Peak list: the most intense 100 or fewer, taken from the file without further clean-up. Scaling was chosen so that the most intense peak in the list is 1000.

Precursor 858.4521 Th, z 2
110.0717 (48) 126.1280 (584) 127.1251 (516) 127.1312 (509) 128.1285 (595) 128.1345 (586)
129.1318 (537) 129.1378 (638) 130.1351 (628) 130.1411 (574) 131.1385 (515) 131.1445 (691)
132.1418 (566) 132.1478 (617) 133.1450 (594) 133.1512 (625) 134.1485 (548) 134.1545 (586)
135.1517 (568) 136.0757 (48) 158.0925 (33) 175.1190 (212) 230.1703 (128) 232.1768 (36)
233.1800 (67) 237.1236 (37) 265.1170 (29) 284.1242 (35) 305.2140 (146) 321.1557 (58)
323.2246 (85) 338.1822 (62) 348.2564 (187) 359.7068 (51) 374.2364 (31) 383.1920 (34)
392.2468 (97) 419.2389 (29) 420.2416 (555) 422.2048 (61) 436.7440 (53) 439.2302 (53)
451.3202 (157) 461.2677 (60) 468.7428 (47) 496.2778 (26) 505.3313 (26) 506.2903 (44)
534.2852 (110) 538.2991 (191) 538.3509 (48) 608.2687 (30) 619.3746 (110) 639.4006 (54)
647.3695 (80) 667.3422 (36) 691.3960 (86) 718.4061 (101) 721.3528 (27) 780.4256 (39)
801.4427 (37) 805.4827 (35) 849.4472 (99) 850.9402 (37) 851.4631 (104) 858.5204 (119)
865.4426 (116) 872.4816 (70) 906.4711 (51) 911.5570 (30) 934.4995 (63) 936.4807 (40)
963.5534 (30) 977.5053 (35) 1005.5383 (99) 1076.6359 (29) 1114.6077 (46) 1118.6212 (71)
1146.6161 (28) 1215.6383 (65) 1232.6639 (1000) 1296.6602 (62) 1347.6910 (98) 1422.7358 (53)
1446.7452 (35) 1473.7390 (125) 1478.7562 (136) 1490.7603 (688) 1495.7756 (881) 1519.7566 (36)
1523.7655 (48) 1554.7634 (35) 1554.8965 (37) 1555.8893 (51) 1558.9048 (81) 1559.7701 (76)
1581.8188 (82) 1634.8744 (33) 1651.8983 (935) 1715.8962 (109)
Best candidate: [+304.2071]-N[+0.9840]NIAM[+15.9949]ALEVTYR
Estimated confidence: secure
Mods: a TMTpro tag on the N-terminus, deamidation on N1 and oxidation on M5
Elemental formula: C68[13C]7H123N17[15N]2O24S
Monoisotopic mass: 1714.8885 Da
Precursor error: +0.7 ppm
Intensity explained: 73%
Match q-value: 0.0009
Protein match: ATP synthase peripheral stalk subunit b, mitochondrial (ATP5PB, P24539)
Measured neutral mass: 1714.890 Da
Order not shown by the fragments: none
Peak identities: 126.1280 (reporter), 127.1251 (reporter), 127.1312 (reporter), 128.1285 (reporter), 128.1345 (reporter), 129.1318 (reporter), 129.1378 (reporter), 130.1351 (reporter), 130.1411 (reporter), 131.1385 (reporter), 131.1445 (reporter), 132.1418 (reporter), 132.1478 (reporter), 133.1450 (reporter), 133.1512 (reporter), 134.1485 (reporter), 134.1545 (reporter), 135.1517 (reporter), 136.0757 (immonium Y), 158.0925 (y1-NH3), 175.1190 (y1), 305.2140 (cleaved tag), 321.1557 (y2-NH3), 338.1822 (y2), 392.2468 (a1), 420.2416 (b1), 422.2048 (y3-NH3), 439.2302 (y3), 506.2903 (a2), 534.2852 (b2), 538.2991 (y4), 619.3746 (a3), 647.3695 (b3), 667.3422 (y5), 718.4061 (b4), 780.4256 (y6), 801.4427 (b5-CH4SO), 849.4472 (precursor-H2O++), 851.4631 (y7), 865.4426 (b5), 872.4816 (b6-CH4SO), 934.4995 (y8-CH4SO), 936.4807 (b6), 1005.5383 (y9-CH4SO), 1114.6077 (b8-CH4SO), 1118.6212 (y10-CH4SO), 1232.6639 (y11-CH4SO), 1296.6602 (y11), 1523.7655 (b11-H2O), 1715.8962 (precursor)

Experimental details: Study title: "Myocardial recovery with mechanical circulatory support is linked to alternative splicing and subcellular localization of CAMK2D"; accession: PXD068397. Origin (species): Homo sapiens. Protease: trypsin. Tandem mass spectra were obtained on Q Exactive HF-X. The peak lists were processed by MaxQuant, which moves fragments of known charge to their 1+ m/z.